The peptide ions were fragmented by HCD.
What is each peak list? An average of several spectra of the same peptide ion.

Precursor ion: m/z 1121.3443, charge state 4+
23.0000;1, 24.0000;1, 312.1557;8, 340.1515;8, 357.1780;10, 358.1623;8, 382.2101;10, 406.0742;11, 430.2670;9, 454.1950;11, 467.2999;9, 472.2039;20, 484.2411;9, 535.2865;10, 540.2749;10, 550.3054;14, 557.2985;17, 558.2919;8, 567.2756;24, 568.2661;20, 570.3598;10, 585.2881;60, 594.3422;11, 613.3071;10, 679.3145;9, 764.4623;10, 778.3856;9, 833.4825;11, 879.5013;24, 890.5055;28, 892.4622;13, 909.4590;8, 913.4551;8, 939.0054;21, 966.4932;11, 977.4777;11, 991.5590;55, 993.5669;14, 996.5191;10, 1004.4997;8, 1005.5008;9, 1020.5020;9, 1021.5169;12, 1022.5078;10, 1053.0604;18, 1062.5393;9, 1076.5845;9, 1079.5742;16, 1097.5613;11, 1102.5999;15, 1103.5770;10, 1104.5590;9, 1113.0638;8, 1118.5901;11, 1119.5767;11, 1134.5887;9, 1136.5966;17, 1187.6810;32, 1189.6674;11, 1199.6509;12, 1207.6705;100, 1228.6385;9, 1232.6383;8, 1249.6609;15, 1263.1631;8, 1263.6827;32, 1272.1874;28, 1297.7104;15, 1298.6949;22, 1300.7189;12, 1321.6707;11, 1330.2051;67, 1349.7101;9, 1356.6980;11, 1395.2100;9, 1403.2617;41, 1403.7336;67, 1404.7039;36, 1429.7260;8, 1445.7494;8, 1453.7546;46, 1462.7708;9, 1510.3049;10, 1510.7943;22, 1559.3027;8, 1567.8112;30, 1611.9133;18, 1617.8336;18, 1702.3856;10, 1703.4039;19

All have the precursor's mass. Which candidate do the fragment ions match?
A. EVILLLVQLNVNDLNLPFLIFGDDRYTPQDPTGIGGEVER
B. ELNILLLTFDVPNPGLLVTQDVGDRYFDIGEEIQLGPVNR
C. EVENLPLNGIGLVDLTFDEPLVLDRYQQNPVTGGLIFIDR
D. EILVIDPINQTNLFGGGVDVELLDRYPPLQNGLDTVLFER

C, which is EVENLPLNGIGLVDLTFDEPLVLDRYQQNPVTGGLIFIDR.

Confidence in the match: 99%
Peak assignments: y4 at 550.3054 | y7 +GLI at 833.4825 | y8 +G at 890.5055 | y9 +T at 991.5590 | y11 +PV at 1187.6810 | y11 2+ at 594.3422 | y16 2+ at 939.0054 | y17 2+ +D at 996.5191 | y18 2+ +L at 1053.0604 | y19 2+ +V at 1102.5999 | y21 2+ +PL at 1207.6705 | y22 2+ +E at 1272.1874 | y25 2+ +TFD at 1453.7546 | y26 2+ +L at 1510.3049 | y27 2+ +D at 1567.8112 | y30 2+ +GLV at 1702.3856 | b3 +EVE at 358.1623 | b4 +N at 472.2039 | b5 +L at 585.2881 | b8 +PLN at 909.4590 | b9 +G at 966.4932 | b10 +I at 1079.5742 | b11 +G at 1136.5966 | b12 +L at 1249.6609 | y22-H2O 2+ at 1263.1631 | y22-NH3 2+ at 1263.6827 | y27-NH3 2+ at 1559.3027 | b3-H2O at 340.1515 | b4-H2O at 454.1950 | b5-H2O at 567.2756 | b5-NH3 at 568.2661 | b7-NH3 at 778.3856 | b10-NH3 at 1062.5393 | b11-H2O at 1118.5901 | b11-NH3 at 1119.5767 | b12-NH3 at 1232.6383 | b14-H2O at 1445.7494 | a5 at 557.2985 | int. ENL at 357.1780 | int. PLNG at 382.2101 | y26 2+ iso1 at 1510.7943